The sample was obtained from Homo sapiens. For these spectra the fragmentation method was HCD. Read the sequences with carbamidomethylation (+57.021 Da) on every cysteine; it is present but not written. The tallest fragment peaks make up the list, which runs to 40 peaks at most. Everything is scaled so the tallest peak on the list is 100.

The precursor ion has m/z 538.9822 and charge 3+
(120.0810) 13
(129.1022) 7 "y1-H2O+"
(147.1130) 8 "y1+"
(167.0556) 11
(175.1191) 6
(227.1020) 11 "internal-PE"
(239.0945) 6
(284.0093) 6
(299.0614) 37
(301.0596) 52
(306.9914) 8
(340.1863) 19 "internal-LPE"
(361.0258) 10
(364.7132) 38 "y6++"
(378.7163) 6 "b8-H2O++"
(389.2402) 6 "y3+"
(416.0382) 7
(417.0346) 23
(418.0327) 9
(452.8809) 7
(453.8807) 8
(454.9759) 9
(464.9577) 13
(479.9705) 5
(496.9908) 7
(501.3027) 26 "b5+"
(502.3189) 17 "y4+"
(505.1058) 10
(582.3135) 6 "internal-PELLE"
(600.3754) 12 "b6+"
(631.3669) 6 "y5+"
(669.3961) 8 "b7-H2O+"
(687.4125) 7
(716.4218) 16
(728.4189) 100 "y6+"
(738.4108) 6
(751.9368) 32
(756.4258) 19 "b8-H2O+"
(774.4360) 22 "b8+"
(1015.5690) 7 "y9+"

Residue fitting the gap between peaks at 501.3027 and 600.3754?
The observed gap, 99.0727, agrees with the residue mass of valine (V), 99.0684.

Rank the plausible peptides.
KLTSAVSSLPELLEK
Certainty: high, 99%
Other candidates: n/a

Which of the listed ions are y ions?
y1, y3, y4, y5, y6 and y9.

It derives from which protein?
Sec1 family domain-containing protein 1 (SCFD1, Q8WVM8), residues 381 to 395.